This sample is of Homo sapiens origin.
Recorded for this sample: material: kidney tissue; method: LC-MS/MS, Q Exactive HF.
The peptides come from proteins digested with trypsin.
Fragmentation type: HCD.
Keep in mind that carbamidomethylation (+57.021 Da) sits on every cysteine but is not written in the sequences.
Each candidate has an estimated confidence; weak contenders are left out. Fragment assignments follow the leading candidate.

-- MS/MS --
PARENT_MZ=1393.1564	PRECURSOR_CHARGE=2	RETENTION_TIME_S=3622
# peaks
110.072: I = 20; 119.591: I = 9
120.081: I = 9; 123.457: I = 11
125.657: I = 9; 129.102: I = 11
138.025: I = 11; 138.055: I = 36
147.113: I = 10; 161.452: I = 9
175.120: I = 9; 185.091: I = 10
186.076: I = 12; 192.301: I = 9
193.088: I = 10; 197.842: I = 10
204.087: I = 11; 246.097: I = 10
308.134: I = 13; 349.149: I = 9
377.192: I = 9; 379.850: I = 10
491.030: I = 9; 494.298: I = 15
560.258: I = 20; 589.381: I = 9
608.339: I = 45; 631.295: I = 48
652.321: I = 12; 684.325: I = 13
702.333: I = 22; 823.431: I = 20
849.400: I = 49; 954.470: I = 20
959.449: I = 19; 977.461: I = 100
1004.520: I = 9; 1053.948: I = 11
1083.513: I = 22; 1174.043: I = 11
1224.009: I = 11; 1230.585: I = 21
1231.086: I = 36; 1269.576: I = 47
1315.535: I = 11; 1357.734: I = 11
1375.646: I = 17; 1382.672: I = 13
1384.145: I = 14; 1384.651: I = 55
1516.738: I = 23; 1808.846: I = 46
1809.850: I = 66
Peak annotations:
147.11 → y1
494.30 → y4
608.34 → y5
823.43 → y7
954.47 → y8
1083.51 → y9
1269.58 → y11
1382.67 → y12
1808.85 → y16
1230.59 → y22²⁺
560.26 → b5
631.30 → b6
702.33 → b7
849.40 → b8
977.46 → b9
1516.74 → b14
129.10 → y1-H2O
308.13 → b3-H2O
684.33 → b7-H2O
959.45 → b9-H2O
1384.15 → prec-H2O²⁺
1384.65 → prec-NH3²⁺
349.15 → internal-NSF
377.19 → internal-PHAA
652.32 → internal-PHAAFQ
110.07 → H immonium
120.08 → F immonium
1231.09 → y22²⁺ isotope
1809.85 → y16 isotope
Peptide call: HSTPHAAFQPNSQIGEEMSQNSFIK
Confidence: 0.99
Elemental formula: C120H181N35O40S
Backbone bonds with an ion: 14 of 24
From protein: Apoptotic chromatin condensation inducer in the nucleus (ACIN1, Q9UKV3)
Location: 114-138
Organism: Homo sapiens
Neutral mass: 2784.298 Da
Order not shown by the fragments: H1-T3, P4-H5, P10-Q13, G15-E16, S19-Q20, S22-I24